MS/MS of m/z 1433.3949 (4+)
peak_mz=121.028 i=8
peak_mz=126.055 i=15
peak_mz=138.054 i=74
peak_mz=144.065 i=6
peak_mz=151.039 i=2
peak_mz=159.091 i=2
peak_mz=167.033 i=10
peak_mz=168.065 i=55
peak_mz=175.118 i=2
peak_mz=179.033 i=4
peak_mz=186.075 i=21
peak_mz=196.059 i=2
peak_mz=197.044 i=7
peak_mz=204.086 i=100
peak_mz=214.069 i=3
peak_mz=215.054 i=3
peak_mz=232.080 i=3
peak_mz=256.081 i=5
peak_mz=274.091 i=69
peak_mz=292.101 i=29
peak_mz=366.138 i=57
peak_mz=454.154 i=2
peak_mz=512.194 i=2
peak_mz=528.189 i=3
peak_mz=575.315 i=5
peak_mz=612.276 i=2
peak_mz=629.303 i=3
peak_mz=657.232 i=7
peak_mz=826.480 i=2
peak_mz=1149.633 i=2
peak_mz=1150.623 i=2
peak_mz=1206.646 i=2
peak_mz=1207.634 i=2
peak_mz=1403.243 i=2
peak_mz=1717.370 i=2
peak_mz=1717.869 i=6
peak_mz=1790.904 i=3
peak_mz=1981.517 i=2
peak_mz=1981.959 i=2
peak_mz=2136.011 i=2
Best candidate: unidentified
Neutral mass: 5729.550 Da

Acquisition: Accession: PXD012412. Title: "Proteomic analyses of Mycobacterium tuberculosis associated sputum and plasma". Organisms in this study: Mycobacterium tuberculosis and Homo sapiens. Experimental condition: extract: FASP tryptic digest. Enzyme: trypsin. Data were collected with HCD fragmentation on Q Exactive.